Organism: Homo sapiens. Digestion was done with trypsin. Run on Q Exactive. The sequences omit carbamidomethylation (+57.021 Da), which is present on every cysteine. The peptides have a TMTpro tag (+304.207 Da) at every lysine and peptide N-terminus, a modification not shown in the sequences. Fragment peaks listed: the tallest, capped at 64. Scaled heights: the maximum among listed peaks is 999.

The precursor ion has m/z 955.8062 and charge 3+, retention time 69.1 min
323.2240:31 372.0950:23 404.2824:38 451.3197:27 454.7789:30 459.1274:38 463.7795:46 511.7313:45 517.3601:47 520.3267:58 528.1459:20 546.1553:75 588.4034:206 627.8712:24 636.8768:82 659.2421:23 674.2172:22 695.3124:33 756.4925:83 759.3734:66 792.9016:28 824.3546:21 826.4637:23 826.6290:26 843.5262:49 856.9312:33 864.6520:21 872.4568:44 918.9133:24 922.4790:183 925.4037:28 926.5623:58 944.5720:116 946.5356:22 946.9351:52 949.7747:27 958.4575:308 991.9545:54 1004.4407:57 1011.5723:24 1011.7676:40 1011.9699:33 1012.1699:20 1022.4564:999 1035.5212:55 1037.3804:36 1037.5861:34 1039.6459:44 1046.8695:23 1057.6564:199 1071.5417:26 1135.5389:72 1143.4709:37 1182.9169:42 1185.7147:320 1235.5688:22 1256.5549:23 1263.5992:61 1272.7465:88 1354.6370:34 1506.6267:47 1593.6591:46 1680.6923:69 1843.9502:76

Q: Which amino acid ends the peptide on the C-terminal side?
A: R (arginine).

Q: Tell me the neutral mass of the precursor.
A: With 1.00728 as the proton mass, (m/z − 1.00728) × 3 = 2864.397 Da.

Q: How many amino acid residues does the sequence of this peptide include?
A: Peptide length = 23 residues.

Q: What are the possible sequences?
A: VLAPASTLQSSY[+79.9663]QIPTENSM[+15.9949]TAR [secure]

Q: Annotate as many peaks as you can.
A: internal Y[+79.9663]Q at 372.10; b1 at 404.28; internal SY[+79.9663]Q at 459.13; y9^2+ at 511.73; internal QSSY[+79.9663] at 546.16; b3 at 588.40; y6 at 695.31; b5 at 756.49; y7 at 824.35; b6 at 843.53; y8 at 925.40; b7-18 at 926.56; b7 at 944.57; y9-64 at 958.46; y9-18 at 1004.44; y9 at 1022.46; b8-18 at 1039.65; b8 at 1057.66; y10-64 at 1071.54; y10 at 1135.54; b9 at 1185.71; y11 at 1263.60; b10 at 1272.75; y12 at 1506.63; y13 at 1593.66; y14 at 1680.69; b14 at 1843.95

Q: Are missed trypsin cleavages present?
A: No site was missed.

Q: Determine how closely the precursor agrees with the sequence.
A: theoretical_mz=955.8057; error=+0.6 ppm.

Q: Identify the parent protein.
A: Desmoglein-2 (DSG2, Q14126), residues 1050 to 1072.